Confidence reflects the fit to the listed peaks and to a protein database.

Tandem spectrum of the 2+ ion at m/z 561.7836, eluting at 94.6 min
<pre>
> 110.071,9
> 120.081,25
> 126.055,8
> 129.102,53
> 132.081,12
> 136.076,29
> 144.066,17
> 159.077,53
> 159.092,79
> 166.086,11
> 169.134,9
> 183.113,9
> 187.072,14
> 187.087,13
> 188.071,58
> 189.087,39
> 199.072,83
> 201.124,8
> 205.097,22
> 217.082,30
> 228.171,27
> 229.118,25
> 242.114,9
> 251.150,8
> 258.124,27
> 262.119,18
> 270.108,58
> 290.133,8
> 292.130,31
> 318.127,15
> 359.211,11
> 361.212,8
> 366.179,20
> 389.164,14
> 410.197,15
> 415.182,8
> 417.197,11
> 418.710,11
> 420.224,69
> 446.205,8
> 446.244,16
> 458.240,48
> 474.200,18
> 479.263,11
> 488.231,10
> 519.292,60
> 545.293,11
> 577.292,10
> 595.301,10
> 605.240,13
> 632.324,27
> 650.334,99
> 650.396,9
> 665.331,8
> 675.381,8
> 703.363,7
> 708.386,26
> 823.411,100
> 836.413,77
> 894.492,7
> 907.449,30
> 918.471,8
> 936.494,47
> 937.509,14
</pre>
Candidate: DALDIHPVGW
Conf.: secure, 99%
Mods: none
Chemical formula: C52H75N13O15
Bond coverage: 7 of 9
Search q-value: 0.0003
Observed mass: 1121.553 Da
Order not shown by the fragments: D1-A2, P7-V8
Annotation: {"immonium H": 110.07, "a2": 159.08, "immonium W": 159.09, "b2": 187.07, "y1-H2O": 187.09, "y1": 205.10, "y2": 262.12, "internal-DIH": 366.18, "b4": 415.18, "y4": 458.24, "internal-LDIH": 479.26, "y5": 595.30, "b6": 665.33, "y6": 708.39, "y7": 823.41, "b9": 918.47, "y8": 936.49}
Probably co-isolated: DTAWMVKSW (2+), giving b2 217.08, y2 292.13, y3 420.22, b4 474.20, y4 519.29, b5 605.24, y5 650.33, y6 836.41, y7 907.45

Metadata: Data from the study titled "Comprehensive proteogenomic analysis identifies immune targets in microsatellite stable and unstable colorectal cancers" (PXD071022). Species: Homo sapiens. Conditions of this sample: material: primary tumor tissue (large intestine); clinical group: colorectal adenocarcinoma; extract: HLA class I peptides (W6/32 immunoprecipitation). Proteolytic digestion was not part of the sample preparation. The instrument was Orbitrap Ascend.